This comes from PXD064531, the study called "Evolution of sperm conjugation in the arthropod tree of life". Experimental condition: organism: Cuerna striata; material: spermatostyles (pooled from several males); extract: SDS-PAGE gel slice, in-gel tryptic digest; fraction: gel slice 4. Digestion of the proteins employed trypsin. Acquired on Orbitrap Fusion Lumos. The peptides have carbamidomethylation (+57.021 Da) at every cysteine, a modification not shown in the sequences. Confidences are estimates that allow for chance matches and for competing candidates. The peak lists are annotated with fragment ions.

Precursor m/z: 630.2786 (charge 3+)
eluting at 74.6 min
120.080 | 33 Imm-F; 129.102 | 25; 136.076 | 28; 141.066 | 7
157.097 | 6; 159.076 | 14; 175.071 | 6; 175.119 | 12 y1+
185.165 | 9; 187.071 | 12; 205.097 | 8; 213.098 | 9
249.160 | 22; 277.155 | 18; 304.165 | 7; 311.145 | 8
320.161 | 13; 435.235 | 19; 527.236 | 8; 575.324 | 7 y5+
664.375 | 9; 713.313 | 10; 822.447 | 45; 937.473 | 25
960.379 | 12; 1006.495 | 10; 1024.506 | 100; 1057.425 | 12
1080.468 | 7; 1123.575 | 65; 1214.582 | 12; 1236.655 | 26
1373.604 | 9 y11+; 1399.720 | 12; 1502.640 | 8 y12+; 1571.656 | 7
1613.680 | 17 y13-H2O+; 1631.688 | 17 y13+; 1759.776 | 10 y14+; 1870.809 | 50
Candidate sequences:
- EKEEFENPCLGVFPR with a calcium ion in place of two protons (+37.947 Da); the site is not settled	40%